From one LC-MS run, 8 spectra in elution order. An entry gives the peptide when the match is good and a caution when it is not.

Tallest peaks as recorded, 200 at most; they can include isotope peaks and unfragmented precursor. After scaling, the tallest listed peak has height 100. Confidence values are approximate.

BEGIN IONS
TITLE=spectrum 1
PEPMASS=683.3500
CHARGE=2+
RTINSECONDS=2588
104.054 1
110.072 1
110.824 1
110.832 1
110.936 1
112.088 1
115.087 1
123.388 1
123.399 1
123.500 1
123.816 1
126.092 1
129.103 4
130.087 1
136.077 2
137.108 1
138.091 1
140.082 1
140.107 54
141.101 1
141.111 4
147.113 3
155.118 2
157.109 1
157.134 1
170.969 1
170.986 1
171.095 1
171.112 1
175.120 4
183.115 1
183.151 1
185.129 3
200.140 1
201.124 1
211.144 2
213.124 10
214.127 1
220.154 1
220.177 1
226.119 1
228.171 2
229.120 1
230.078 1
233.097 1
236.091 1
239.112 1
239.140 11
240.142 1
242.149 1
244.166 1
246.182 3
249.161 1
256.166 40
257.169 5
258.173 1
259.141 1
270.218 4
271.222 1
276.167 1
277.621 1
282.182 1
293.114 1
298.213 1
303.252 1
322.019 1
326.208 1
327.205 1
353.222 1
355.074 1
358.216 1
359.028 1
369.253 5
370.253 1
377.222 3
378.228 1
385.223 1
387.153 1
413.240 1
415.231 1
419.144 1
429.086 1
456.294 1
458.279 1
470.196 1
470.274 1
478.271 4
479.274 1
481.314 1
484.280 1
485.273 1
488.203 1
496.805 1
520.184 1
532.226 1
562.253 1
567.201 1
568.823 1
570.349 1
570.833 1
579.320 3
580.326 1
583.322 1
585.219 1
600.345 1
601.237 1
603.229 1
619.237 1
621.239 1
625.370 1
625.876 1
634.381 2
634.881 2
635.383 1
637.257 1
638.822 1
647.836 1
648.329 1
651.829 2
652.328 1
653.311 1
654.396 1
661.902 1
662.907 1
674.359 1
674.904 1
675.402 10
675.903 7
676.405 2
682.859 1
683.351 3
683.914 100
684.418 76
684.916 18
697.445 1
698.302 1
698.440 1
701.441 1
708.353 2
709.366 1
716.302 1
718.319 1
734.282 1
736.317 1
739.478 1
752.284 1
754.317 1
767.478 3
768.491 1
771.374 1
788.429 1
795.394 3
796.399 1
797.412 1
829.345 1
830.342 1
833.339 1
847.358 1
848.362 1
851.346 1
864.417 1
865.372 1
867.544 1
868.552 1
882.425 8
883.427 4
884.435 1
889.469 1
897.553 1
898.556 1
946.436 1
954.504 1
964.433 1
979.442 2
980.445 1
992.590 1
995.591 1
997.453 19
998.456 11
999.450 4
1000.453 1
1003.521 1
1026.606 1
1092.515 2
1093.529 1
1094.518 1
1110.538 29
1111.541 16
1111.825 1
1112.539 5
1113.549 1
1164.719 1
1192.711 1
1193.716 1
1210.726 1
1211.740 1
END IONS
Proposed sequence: AK[Propionyl]LDSSETTMVK (confidence 90%)
Formula: C57H100N14O22S | Matched intensity: 34% | Taxon: Homo sapiens | Residues the ladder does not order: S6-E7
Peak identities: 104.054 is Imm-M; 129.103 is y1-H2O; 130.087 is y1-NH3; 147.113 is y1; 201.124 is internal-LD-CO; 228.171 is a2; 229.120 is internal-LD; 233.097 is internal-TM; 239.140 is b2-NH3; 240.142 is b2-NH3 13C; 246.182 is y2; 256.166 is b2; 257.169 is b2 13C; 258.173 is b2 13C2; 270.218 is internal-K[Propionyl]L-CO; 271.222 is internal-K[Propionyl]L-CO 13C; 298.213 is internal-K[Propionyl]L; 369.253 is b3; 370.253 is b3 13C; 377.222 is y3; 378.228 is y3 13C; 413.240 is internal-K[Propionyl]LD; 419.144 is internal-DSSE; 478.271 is y4; 479.274 is y4 13C; 484.280 is b4; 579.320 is y5; 580.326 is y5 13C; 638.822 is y11-H2O^2; 647.836 is y11^2; 683.351 is prec^2; 795.394 is y7; 796.399 is y7 13C; 864.417 is y8-H2O; 882.425 is y8; 883.427 is y8 13C; 884.435 is y8 13C2; 979.442 is y9-H2O; 980.445 is y9-H2O 13C; 997.453 is y9; 998.456 is y9 13C; 1110.538 is y10; 1111.541 is y10 13C; 1112.539 is y10 13C2; 1113.549 is y10 13C3

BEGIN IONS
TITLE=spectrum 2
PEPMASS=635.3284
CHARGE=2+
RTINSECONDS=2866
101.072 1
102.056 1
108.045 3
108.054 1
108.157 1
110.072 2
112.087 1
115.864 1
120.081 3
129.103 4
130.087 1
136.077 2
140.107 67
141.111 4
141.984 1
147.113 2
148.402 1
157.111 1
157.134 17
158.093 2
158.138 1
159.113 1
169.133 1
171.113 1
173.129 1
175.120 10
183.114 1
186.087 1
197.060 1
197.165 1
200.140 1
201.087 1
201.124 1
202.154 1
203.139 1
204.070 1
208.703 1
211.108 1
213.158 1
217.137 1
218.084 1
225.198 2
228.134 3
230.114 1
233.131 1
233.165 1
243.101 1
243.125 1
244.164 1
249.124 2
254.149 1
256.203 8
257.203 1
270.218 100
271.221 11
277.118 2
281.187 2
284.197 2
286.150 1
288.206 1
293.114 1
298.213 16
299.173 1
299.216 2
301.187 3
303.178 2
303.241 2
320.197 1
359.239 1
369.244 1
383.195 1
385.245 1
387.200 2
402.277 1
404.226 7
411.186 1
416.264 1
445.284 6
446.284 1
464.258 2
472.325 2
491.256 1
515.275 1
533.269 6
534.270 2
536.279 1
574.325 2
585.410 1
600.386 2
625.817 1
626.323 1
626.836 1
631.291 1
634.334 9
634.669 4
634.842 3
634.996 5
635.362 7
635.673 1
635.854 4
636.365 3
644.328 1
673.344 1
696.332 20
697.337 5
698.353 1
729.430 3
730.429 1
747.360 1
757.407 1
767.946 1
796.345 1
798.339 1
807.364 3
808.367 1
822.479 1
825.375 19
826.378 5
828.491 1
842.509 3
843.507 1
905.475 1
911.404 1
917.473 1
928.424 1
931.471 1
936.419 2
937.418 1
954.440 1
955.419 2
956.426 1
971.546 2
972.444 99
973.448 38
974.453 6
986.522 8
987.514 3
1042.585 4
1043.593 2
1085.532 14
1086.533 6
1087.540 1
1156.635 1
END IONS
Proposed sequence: K[Propionyl]IFEYETQR (confidence 90%)
Formula: C58H88N14O18 | Matched intensity: 65% | Taxon: Homo sapiens | Residues the ladder does not order: none
Peak identities: 101.072 is Imm-Q; 102.056 is Imm-E; 112.087 is Imm-R-NH3; 120.081 is Imm-F; 136.077 is Imm-Y; 157.111 is y1-H2O; 157.134 is a1; 158.093 is y1-NH3; 158.138 is a1 13C; 175.120 is y1; 230.114 is internal-TQ; 249.124 is internal-FE-CO; 270.218 is a2; 271.221 is a2 13C; 277.118 is internal-FE; 281.187 is b2-NH3; 286.150 is y2-NH3; 293.114 is internal-EY; 298.213 is b2; 299.216 is b2 13C; 303.178 is y2; 387.200 is y3-NH3; 404.226 is y3; 445.284 is b3; 446.284 is b3 13C; 533.269 is y4; 534.270 is y4 13C; 574.325 is b4; 626.323 is prec-H2O^2; 696.332 is y5; 697.337 is y5 13C; 807.364 is y6-H2O; 808.367 is y6-H2O 13C; 825.375 is y6; 826.378 is y6 13C; 954.440 is y7-H2O; 955.419 is y7-NH3; 956.426 is y7-NH3 13C; 972.444 is y7; 973.448 is y7 13C; 974.453 is y7 13C2; 1085.532 is y8; 1086.533 is y8 13C; 1087.540 is y8 13C2

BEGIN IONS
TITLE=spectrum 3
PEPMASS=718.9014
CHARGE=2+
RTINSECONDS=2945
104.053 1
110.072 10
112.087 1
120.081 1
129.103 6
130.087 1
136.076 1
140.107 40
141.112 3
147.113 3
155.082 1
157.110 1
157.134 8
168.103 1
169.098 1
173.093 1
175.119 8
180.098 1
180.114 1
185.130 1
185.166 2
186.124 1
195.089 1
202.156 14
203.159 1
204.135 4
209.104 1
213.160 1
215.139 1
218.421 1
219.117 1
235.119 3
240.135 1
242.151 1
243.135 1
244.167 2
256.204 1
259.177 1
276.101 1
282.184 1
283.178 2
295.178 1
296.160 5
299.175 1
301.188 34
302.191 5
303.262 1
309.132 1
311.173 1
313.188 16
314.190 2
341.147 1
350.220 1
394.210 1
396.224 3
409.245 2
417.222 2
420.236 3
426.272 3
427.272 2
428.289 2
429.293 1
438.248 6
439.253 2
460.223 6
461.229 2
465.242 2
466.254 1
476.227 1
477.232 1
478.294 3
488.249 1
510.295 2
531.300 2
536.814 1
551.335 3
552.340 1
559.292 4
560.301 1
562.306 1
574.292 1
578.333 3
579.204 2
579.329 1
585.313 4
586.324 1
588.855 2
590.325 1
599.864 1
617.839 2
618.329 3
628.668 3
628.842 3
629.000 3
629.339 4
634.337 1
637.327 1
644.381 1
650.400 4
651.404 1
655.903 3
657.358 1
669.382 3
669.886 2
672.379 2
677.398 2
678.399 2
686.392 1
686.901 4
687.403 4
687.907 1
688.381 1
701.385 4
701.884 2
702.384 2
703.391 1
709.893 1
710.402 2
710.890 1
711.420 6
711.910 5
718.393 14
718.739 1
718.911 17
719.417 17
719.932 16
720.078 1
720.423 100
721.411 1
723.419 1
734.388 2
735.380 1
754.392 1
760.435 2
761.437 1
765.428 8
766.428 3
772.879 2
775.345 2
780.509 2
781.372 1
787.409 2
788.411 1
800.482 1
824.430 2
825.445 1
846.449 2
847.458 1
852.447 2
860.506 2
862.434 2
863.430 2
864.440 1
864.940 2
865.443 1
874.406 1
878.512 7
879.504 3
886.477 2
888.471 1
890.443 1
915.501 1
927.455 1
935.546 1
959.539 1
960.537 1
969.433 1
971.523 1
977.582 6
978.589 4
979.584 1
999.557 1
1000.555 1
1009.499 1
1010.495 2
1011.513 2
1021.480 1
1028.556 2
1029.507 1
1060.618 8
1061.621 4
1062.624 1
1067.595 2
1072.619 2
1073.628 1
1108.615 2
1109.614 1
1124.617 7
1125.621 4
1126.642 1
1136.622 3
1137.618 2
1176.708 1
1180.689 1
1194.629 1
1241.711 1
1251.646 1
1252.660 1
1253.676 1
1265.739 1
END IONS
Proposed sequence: K[Propionyl]QM[Oxidation]VIDVLHPGK (confidence 90%)
Formula: C64H109N17O18S | Matched intensity: 36% | Taxon: Homo sapiens | Residues the ladder does not order: K1-Q2
Peak identities: 104.053 is Imm-M; 110.072 is Imm-H; 129.103 is y1-H2O; 130.087 is y1-NH3; 147.113 is y1; 155.082 is internal-PG; 157.134 is a1; 185.166 is internal-VI-CO; 186.124 is y2-H2O; 204.135 is y2; 213.160 is internal-VI; 235.119 is internal-HP; 276.101 is internal-QM[Oxidation]; 283.178 is y3-H2O; 295.178 is b2-H2O; 296.160 is b2-NH3; 301.188 is y3; 302.191 is y3 13C; 313.188 is b2; 314.190 is b2 13C; 350.220 is internal-VLH; 394.210 is b6^2; 396.224 is b3-CH4SO; 420.236 is y4-H2O; 438.248 is y4; 439.253 is y4 13C; 460.223 is b3; 461.229 is b3 13C; 531.300 is a4; 551.335 is y5; 552.340 is y5 13C; 559.292 is b4; 560.301 is b4 13C; 617.839 is y11-H2O^2; 618.329 is y11-NH3^2; 644.381 is a5; 650.400 is y6; 651.404 is y6 13C; 672.379 is b5; 686.901 is prec-CH4SO^2; 687.403 is prec-CH4SO^2 13C; 687.907 is prec-CH4SO^2 13C2; 709.893 is prec-H2O^2; 765.428 is y7; 766.428 is y7 13C; 787.409 is b6; 788.411 is b6 13C; 860.506 is y8-H2O; 878.512 is y8; 886.477 is b7; 977.582 is y9; 978.589 is y9 13C; 979.584 is y9 13C2; 999.557 is b8; 1000.555 is b8 13C; 1060.618 is y10-CH4SO; 1061.621 is y10-CH4SO 13C; 1062.624 is y10-CH4SO 13C2; 1072.619 is b9-CH4SO; 1073.628 is b9-CH4SO 13C; 1108.615 is a9; 1109.614 is a9 13C; 1124.617 is y10; 1125.621 is y10 13C; 1136.622 is b9; 1137.618 is b9 13C

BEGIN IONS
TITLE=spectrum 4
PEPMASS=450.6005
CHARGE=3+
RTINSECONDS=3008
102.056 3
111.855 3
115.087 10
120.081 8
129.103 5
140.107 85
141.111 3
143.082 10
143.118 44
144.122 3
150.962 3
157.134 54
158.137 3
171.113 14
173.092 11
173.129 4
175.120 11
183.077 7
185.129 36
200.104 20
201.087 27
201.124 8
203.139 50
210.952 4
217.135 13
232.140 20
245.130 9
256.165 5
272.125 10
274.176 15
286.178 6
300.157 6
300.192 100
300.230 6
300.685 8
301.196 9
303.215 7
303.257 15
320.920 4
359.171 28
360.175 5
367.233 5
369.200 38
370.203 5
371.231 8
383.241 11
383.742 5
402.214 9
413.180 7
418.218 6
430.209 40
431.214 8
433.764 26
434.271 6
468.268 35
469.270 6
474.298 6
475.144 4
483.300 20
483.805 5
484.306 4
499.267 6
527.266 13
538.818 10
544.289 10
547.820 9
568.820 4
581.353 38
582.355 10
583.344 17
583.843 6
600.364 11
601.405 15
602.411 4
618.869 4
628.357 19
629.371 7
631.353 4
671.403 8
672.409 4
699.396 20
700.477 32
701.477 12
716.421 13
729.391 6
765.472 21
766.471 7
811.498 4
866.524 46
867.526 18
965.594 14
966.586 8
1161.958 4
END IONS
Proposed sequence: LAAEVTK[Propionyl]LVHGR (confidence 90%)
Formula: C60H104N18O17 | Matched intensity: 37% | Taxon: Homo sapiens | Residues the ladder does not order: L1-A2
Peak identities: 102.056 is Imm-E; 157.134 is a2; 158.137 is a2 13C; 175.120 is y1; 185.129 is b2; 232.140 is y2; 256.165 is b3; 272.125 is internal-AAE; 300.157 is internal-AEV; 369.200 is y3; 370.203 is y3 13C; 383.241 is y6^2; 383.742 is y6^2 13C; 433.764 is y7^2; 468.268 is y4; 469.270 is y4 13C; 474.298 is y8-H2O^2; 483.300 is y8^2; 483.805 is y8^2 13C; 484.306 is y8^2 13C2; 538.818 is y9-H2O^2; 547.820 is y9^2; 581.353 is y5; 582.355 is y5 13C; 583.344 is y10^2; 583.843 is y10^2 13C; 765.472 is y6; 766.471 is y6 13C; 866.524 is y7; 867.526 is y7 13C; 965.594 is y8

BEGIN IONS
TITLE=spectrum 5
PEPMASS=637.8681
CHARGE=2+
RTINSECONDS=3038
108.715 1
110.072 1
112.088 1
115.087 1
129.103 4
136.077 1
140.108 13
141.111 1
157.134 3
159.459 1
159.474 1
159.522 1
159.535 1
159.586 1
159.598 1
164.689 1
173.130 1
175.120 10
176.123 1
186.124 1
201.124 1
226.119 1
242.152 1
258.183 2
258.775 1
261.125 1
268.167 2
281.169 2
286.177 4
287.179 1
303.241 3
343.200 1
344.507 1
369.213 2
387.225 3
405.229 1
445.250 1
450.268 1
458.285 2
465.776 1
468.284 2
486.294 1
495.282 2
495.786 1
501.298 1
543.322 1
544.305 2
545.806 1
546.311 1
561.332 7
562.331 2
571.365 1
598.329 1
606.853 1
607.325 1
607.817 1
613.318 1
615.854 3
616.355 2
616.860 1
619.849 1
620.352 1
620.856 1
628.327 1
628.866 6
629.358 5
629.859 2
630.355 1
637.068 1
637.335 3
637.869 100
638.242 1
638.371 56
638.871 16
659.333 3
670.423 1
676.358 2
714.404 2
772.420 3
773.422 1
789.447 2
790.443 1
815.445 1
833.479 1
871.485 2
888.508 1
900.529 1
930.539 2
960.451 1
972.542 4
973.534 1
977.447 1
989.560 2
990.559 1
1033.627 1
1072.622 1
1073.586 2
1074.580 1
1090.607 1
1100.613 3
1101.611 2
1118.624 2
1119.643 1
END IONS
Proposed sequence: K[Propionyl]TTVLDVMRR (confidence 70%); [Propionyl]-KTTVLDVMRR (confidence 20%)
Peak identities for the first candidate: 112.088 is Imm-R-NH3; 157.134 is a1; 173.130 is internal-TV-CO; 175.120 is y1; 176.123 is y1 13C; 201.124 is internal-TV; 258.183 is a2; 268.167 is b2-H2O; 286.177 is b2; 287.179 is b2 13C; 369.213 is b3-H2O; 387.225 is b3; 468.284 is b4-H2O; 486.294 is b4; 495.282 is y8^2; 495.786 is y8^2 13C; 543.322 is y4-H2O; 544.305 is y4-NH3; 545.806 is y9^2; 546.311 is y9^2 13C; 561.332 is y4; 562.331 is y4 13C; 628.866 is prec-H2O^2; 629.358 is prec-NH3^2; 629.859 is prec-NH3^2 13C; 630.355 is prec-NH3^2 13C2; 637.869 is prec^2; 638.371 is prec^2 13C; 638.871 is prec^2 13C2; 659.333 is y5-NH3; 676.358 is y5; 714.404 is b6; 772.420 is y6-NH3; 773.422 is y6-NH3 13C; 789.447 is y6; 790.443 is y6 13C; 871.485 is y7-NH3; 888.508 is y7; 972.542 is y8-NH3; 989.560 is y8; 990.559 is y8 13C; 1072.622 is a9; 1073.586 is y9-NH3; 1074.580 is y9-NH3 13C; 1090.607 is y9; 1100.613 is b9; 1101.611 is b9 13C

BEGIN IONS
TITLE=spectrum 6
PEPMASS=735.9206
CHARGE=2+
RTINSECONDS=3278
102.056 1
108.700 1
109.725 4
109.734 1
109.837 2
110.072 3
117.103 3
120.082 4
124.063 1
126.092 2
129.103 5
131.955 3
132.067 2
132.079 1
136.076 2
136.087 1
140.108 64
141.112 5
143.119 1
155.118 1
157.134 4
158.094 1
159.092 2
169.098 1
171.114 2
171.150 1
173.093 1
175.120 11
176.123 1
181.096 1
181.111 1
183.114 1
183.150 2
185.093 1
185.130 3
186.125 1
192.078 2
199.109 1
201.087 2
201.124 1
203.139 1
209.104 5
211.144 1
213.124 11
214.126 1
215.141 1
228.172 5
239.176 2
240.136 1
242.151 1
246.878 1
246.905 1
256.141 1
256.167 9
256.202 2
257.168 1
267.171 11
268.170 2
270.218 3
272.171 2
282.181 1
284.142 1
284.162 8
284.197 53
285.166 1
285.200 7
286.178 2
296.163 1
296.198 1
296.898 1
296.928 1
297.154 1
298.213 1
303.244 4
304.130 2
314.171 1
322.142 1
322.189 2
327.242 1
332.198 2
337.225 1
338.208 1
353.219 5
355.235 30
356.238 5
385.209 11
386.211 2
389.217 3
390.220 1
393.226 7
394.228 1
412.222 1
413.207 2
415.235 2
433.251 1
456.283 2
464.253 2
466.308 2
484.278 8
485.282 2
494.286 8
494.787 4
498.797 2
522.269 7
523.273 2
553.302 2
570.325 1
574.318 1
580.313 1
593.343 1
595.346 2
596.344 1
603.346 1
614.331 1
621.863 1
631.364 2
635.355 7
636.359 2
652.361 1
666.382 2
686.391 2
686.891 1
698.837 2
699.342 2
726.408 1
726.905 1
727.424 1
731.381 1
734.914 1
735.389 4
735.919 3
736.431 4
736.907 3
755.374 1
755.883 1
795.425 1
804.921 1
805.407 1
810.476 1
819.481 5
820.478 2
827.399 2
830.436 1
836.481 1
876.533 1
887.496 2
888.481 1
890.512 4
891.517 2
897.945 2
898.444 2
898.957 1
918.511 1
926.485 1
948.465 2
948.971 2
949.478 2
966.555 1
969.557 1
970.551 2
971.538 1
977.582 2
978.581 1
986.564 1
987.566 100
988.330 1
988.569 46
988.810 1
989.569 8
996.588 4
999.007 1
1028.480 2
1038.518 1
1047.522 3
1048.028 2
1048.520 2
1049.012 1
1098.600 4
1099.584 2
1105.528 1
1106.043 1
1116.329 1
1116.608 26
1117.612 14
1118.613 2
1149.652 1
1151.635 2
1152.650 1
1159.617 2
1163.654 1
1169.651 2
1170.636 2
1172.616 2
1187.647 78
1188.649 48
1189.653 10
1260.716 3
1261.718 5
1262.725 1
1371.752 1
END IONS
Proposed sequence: VK[Propionyl]AEPAK[Propionyl]IEAFR (confidence 90%)
Formula: C68H111N17O19 | Matched intensity: 66% | Taxon: Homo sapiens | Residues the ladder does not order: none
Peak identities: 102.056 is Imm-E; 120.082 is Imm-F; 158.094 is y1-NH3; 169.098 is internal-PA; 173.093 is internal-AE-CO; 175.120 is y1; 176.123 is y1 13C; 201.087 is internal-AE; 228.172 is internal-K[Propionyl]A-CO; 256.167 is internal-K[Propionyl]A; 256.202 is a2; 257.168 is internal-K[Propionyl]A 13C; 267.171 is b2-NH3; 270.218 is internal-K[Propionyl]I-CO; 284.197 is b2; 285.200 is b2 13C; 296.163 is internal-IEA-H2O; 298.213 is internal-K[Propionyl]I; 314.171 is internal-IEA; 322.189 is y2; 327.242 is a3; 337.225 is b3-H2O; 338.208 is b3-NH3; 353.219 is internal-PAK[Propionyl]; 355.235 is b3; 356.238 is b3 13C; 385.209 is internal-K[Propionyl]AE; 386.211 is internal-K[Propionyl]AE 13C; 393.226 is y3; 394.228 is y3 13C; 456.283 is a4; 484.278 is b4; 485.282 is b4 13C; 494.286 is y8^2; 494.787 is y8^2 13C; 522.269 is y4; 523.273 is y4 13C; 595.346 is internal-PAK[Propionyl]IE; 635.355 is y5; 636.359 is y5 13C; 666.382 is internal-PAK[Propionyl]IEA; 686.391 is y11^2; 686.891 is y11^2 13C; 735.919 is prec^2; 819.481 is y6; 820.478 is y6 13C; 890.512 is y7; 891.517 is y7 13C; 969.557 is y8-H2O; 987.566 is y8; 988.569 is y8 13C; 989.569 is y8 13C2; 1098.600 is y9-H2O; 1099.584 is y9-NH3; 1116.608 is y9; 1117.612 is y9 13C; 1118.613 is y9 13C2; 1149.652 is b10; 1187.647 is y10; 1188.649 is y10 13C; 1189.653 is y10 13C2

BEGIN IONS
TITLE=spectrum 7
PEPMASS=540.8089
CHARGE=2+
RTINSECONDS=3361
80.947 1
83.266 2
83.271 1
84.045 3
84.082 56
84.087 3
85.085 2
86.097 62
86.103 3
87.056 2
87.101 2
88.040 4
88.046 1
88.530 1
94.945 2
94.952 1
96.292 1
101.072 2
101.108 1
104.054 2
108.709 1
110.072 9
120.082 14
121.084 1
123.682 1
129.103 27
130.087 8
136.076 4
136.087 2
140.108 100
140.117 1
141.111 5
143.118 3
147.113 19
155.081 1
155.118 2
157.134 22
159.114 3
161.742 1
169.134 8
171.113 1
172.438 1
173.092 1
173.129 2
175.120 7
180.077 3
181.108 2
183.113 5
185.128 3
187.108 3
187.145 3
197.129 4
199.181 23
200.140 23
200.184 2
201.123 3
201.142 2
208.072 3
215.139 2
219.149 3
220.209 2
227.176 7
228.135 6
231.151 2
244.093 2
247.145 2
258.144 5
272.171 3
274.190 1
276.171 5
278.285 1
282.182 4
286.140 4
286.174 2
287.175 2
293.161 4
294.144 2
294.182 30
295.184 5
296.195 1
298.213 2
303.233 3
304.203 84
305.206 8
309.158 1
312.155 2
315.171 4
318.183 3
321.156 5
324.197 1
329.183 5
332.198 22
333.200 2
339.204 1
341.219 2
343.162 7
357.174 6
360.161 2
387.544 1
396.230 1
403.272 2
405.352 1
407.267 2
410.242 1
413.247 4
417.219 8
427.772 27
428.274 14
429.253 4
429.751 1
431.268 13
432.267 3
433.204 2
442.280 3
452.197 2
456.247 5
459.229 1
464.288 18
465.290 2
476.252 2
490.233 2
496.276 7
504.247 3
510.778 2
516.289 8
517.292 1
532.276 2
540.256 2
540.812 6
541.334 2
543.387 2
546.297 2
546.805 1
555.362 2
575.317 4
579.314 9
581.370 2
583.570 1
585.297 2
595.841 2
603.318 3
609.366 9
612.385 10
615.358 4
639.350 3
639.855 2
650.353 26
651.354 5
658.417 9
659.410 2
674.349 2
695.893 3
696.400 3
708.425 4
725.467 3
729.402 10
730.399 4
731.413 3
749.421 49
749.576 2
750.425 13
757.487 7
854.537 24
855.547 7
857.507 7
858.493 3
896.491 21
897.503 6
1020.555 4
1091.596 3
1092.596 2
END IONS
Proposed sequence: K[Propionyl]FVADGIFK (confidence 90%)
Formula: C53H81N11O13 | Matched intensity: 50% | Taxon: Homo sapiens | Residues the ladder does not order: none
Peak identities: 84.082 is Imm-K-NH3; 85.085 is Imm-K-NH3 13C; 86.097 is Imm-L/I; 87.101 is Imm-L/I 13C; 88.040 is Imm-D; 101.108 is Imm-K; 120.082 is Imm-F; 121.084 is Imm-F 13C; 129.103 is y1-H2O; 130.087 is y1-NH3; 143.118 is internal-VA-CO; 147.113 is y1; 157.134 is a1; 171.113 is internal-VA; 219.149 is internal-FV-CO; 244.093 is internal-ADG; 247.145 is internal-FV; 276.171 is y2-H2O; 286.140 is internal-VAD; 294.182 is y2; 295.184 is y2 13C; 304.203 is a2; 305.206 is a2 13C; 315.171 is b2-NH3; 318.183 is internal-FVA; 332.198 is b2; 333.200 is b2 13C; 343.162 is internal-VADG; 403.272 is a3; 407.267 is y3; 431.268 is b3; 464.288 is y4; 465.290 is y4 13C; 540.812 is prec^2; 579.314 is y5; 650.353 is y6; 651.354 is y6 13C; 674.349 is b6; 731.413 is y7-H2O; 749.421 is y7; 750.425 is y7 13C; 896.491 is y8

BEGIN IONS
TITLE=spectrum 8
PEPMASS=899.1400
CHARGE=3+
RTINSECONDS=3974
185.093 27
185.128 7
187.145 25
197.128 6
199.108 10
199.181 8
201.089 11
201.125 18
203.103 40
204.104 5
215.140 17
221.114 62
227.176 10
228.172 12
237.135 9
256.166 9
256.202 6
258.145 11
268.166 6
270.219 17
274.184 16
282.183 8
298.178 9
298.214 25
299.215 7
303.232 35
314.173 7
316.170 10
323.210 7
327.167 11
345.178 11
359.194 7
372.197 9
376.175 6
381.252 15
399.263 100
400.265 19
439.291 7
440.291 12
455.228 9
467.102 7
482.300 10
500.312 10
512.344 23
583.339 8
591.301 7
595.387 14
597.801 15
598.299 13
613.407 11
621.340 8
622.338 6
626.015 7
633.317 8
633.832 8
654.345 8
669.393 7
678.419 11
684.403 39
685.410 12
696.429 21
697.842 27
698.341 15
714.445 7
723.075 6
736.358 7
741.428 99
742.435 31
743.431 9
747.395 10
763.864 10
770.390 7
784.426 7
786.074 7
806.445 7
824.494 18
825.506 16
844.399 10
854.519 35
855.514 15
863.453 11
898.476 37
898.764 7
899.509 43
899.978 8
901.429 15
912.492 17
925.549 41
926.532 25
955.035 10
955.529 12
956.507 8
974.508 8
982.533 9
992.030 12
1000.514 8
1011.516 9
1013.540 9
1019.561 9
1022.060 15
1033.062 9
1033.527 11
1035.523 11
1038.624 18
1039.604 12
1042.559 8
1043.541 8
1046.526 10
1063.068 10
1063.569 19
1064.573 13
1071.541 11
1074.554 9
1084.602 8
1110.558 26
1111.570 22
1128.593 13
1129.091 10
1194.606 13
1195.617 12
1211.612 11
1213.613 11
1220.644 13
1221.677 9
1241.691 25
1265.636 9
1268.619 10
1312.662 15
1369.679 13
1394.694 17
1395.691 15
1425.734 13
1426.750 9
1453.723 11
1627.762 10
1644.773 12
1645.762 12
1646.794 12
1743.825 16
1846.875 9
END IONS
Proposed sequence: MALSGQQQGPPVAEMMLALGPK[Propionyl]EVR via the M+1 peak (confidence 90%)
Formula: C116H196N32O35S3 | Matched intensity: 22% | Taxon: Homo sapiens | Residues the ladder does not order: M1-L3, S4-Q8, P10-V12, P21-E23, V24-R25
Peak identities: 258.145 is internal-LSG; 268.166 is internal-PVA; 274.184 is y2; 298.214 is internal-LAL; 299.215 is internal-LAL 13C; 316.170 is b3; 376.175 is internal-MML; 684.403 is y5; 685.410 is y5 13C; 741.428 is y6; 742.435 is y6 13C; 844.399 is b8; 854.519 is y7; 901.429 is b9; 925.549 is y8; 1038.624 is y9; 1194.606 is b12; 1195.617 is b12 13C; 1265.636 is b13; 1394.694 is b14; 1395.691 is b14 13C

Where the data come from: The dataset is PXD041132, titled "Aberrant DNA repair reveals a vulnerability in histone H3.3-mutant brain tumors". Organism of origin: Homo sapiens. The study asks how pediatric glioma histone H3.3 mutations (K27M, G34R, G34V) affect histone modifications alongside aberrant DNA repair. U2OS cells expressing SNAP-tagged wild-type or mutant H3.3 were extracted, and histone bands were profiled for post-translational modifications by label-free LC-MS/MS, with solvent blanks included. The sample: strain: U2OS; material: cells (histone gel bands from total extract). enzyme=trypsin. Spectra were recorded on Q Exactive HF using HCD fragmentation.